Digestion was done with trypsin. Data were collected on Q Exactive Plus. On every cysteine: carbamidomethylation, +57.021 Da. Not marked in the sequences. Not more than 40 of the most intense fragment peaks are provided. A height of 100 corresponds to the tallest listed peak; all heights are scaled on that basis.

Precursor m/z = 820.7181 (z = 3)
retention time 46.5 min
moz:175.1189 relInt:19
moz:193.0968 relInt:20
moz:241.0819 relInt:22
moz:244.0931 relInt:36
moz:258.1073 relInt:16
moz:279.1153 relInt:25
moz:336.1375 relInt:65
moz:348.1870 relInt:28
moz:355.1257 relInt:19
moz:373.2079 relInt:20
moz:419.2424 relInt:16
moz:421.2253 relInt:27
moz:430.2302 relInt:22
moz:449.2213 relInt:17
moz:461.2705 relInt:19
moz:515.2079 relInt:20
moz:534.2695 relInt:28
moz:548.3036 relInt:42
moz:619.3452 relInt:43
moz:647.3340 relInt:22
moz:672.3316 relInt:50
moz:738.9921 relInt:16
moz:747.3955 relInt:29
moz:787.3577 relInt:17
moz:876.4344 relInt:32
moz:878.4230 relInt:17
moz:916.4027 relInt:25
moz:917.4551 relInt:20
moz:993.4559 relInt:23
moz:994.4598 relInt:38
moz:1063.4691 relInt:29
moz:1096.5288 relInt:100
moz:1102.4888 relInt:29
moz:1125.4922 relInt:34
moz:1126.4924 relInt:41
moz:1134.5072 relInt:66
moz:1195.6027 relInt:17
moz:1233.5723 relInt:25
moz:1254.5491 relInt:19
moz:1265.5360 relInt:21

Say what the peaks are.
348.1870 [y3 +NSK], 461.2705 [y4 +L], 548.3036 [y5 +S], 619.3452 [y6 +A], 747.3955 [y7 +Q], 876.4344 [y8 +E], 1096.5288 [y10 +GY], 1195.6027 [y11 +V], 279.1153 [b2 +FM], 336.1375 [b3 +G], 449.2213 [b4 +L], 1102.4888 [b10], 1265.5360 [b11 +Y], 421.2253 [a4], 258.1073 [int EQ]

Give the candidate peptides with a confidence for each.
FMGLPTPEDNYVGYEQASLNSK
Estimated confidence: 0.99
Alternatives: none found
Probable second peptide in the scan: GFGFVAFEDPEAAER/2 at m/z 821.38, with 175.1189 [y1], 672.3316 [y6], 787.3577 [y7], 916.4027 [y8], 1063.4691 [y9], 1134.5072 [y10], 1233.5723 [y11]